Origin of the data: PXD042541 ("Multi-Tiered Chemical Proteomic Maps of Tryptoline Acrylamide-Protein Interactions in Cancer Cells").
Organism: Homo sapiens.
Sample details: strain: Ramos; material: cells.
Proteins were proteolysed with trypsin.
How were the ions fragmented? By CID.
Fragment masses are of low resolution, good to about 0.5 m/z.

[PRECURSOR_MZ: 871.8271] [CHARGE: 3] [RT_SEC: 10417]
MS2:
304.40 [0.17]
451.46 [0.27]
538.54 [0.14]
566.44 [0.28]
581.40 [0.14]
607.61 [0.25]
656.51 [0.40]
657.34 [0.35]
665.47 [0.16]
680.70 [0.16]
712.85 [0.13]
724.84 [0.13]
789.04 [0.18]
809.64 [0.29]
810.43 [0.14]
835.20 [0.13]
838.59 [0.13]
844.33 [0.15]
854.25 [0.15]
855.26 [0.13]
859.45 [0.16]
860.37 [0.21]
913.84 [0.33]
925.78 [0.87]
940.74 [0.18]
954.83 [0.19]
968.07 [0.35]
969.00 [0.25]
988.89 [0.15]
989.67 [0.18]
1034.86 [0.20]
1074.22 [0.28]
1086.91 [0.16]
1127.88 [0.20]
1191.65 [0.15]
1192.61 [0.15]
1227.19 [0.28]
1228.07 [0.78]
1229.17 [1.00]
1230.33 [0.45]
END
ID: (+304.21)-YLVEVEELAEEVLADK(+304.21)R
Confidence: good, 90%
Calculated mass: 2612.4558 Da; Error: +1.4 ppm; Share of listed intensity explained: 11%; From protein: p53 and DNA damage-regulated protein 1 (PDRG1, Q9NUG6); Organism: Homo sapiens; Order taken from the database: Y1-L2, V3-E4, V5-E6, L8-D15, K16-R17
Peak labels: 607.61 y_2, 304.40 y_2(2+), 724.84 y_10(2+), 789.04 y_11(2+), 581.40 b_2, 809.64 b_4